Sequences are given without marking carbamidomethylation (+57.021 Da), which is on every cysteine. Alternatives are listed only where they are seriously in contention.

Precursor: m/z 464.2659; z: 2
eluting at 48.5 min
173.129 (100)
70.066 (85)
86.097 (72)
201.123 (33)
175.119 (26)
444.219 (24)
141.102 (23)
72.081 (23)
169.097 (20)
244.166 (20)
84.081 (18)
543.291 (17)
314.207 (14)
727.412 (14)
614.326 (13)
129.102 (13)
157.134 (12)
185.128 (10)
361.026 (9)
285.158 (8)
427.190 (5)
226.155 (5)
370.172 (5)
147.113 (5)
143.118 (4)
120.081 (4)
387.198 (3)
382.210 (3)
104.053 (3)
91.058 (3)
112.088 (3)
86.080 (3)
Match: SILAVGPDR (0.99)
Modifications: none
Formula: C40H70N12O13
Error: -1.4 ppm
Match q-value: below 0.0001
Source protein: Orotidine-5'-phosphate decarboxylase (pyrF, A0A4Y3QLW5)
Residues: 260-268
Neutral mass: 926.517 Da
Order taken from the database: S1-I2, P7-D8
Peak labels:
y1: 175.119
y3: 387.198
y4: 444.219
y5: 543.291
y6: 614.326
y7: 727.412
b2: 201.123
b3: 314.207
y3-NH3: 370.172
y4-NH3: 427.190
a2: 173.129
int LA-CO: 157.134
int LA: 185.128
Imm-P: 70.066
Imm-V: 72.081
Imm-L/I: 86.097
Imm-R-NH3: 112.088

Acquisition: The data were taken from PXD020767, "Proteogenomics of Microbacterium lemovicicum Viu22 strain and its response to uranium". The biological material was derived from Microbacterium sp. LEw-1055. Sample conditions: strain: Viu22. Protease used: trypsin. The experiment used Q Exactive HF as its mass spectrometer.